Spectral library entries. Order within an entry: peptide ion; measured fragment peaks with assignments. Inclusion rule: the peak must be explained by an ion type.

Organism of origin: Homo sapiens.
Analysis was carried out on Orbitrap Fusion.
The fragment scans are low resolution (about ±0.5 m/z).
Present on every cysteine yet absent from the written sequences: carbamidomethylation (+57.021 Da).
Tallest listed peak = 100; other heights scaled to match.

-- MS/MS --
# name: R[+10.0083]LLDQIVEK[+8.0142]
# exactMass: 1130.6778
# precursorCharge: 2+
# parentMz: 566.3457
"Mass","int","Ion"
"137.11","85","y1-H2O"
"155.15","57","y1"
"266.16","75","y2-H2O"
"284.15","44","y2"
"318.66","15","b5(2+)"
"383.24","25","y3"
"508.36","69","b4"
"509.37","15","b4 M+1"
"557.57","20","precursor-H2O(2+)"
"608.35","28","a5"
"624.54","12","y5"
"636.41","100","b5"
"637.39","33","b5 M+1"
"749.47","88","b6"
"750.41","47","b6 M+1"
"848.50","63","b7"
"849.50","39","b7 M+1"
"977.56","43","b8"
"978.59","23","b8 M+1"
Confidence: 99%

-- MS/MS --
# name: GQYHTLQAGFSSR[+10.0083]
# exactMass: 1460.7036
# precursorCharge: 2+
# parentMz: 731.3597
"Mass","int","Ion"
"169.01","10","b2-NH3"
"185.12","19","y1"
"186.03","38","b2"
"458.15","12","a4"
"486.18","15","b4"
"548.43","45","y10-H2O(2+)"
"557.76","12","y10(2+)"
"563.26","17","y5"
"587.24","12","b5"
"629.89","14","y11-H2O(2+)"
"634.32","27","y6"
"638.81","12","y11(2+)"
"722.57","23","precursor-H2O(2+)"
"762.34","37","y7"
"763.31","10","y7 M+1"
"875.46","59","y8"
"876.46","20","y8 M+1"
"958.47","15","y9-H2O"
"976.49","100","y9"
"977.46","43","y9 M+1"
"1095.51","10","y10-H2O"
"1113.52","35","y10"
"1114.48","20","y10 M+1"
"1276.59","16","y11"
Confidence: 99%

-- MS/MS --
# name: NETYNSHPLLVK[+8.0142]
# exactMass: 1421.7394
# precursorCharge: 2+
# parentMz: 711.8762
"Mass","int","Ion"
"136.07","46","imm Y"
"137.12","100","y1-H2O"
"155.11","89","y1"
"216.09","83","a2"
"226.10","66","b2-H2O"
"244.11","96","b2"
"254.19","42","y2"
"327.19","38","b3-H2O"
"367.24","30","y3"
"577.45","96","y5"
"578.42","40","y5 M+1"
"714.38","31","y6"
"915.57","49","y8"
"1078.56","55","y9"
"1079.47","35","y9 M+1"
"1179.58","50","y10"
"1180.53","33","y10 M+1"
Confidence: 99%

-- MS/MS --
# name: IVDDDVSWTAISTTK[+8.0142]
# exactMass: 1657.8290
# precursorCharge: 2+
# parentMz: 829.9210
"Mass","int","Ion"
"155.10","17","y1"
"159.06","14","imm W"
"185.20","100","a2"
"213.18","35","b2"
"256.14","12","y2"
"328.18","13","b3"
"357.20","19","y3"
"444.25","46","y4"
"557.38","16","y5"
"558.30","20","b5"
"628.39","24","y6"
"729.47","28","y7"
"915.53","22","y8"
"1002.56","47","y9"
"1003.55","34","y9 M+1"
"1102.56","11","b10"
"1284.61","13","b12-H2O"
"1446.71","26","y13"
"1447.69","25","y13 M+1"
Confidence: 99%

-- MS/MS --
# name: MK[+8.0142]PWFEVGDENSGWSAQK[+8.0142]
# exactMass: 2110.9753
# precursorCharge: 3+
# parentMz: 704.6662
"Mass","int","Ion"
"159.03","79","imm W"
"265.11","31","y2-H2O"
"266.15","47","y2-NH3"
"268.08","41","b2"
"283.14","37","y2"
"314.10","18","y5(2+)"
"354.17","47","y3"
"441.25","100","y4"
"442.25","26","y4 M+1"
"627.32","46","y5"
"684.33","84","y6"
"685.30","30","y6 M+1"
"771.35","78","y7"
"772.35","22","y7 M+1"
"827.41","21","b6"
"868.36","32","y8-NH3"
"885.38","46","y8"
"886.34","18","y8 M+1"
"1098.46","20","b9"
"1169.45","24","y11-NH3"
"1186.49","30","y11"
"1187.46","17","y11 M+1"
Confidence: 99%

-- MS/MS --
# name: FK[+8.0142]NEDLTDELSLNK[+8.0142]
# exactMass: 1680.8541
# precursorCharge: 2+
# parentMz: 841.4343
"Mass","int","Ion"
"155.05","68","y1"
"251.12","62","y2-H2O"
"269.13","93","y2"
"284.15","80","b2"
"382.22","40","y3"
"398.21","83","b3"
"469.27","100","y4"
"582.34","41","y5"
"642.26","43","b5"
"711.41","53","y6"
"826.39","38","y7"
"927.48","58","y8"
"928.49","37","y8 M+1"
"1040.46","42","y9"
"1155.50","77","y10"
"1284.56","41","y11"
"1398.60","72","y12"
"1399.52","69","y12 M+1"
Confidence: 99%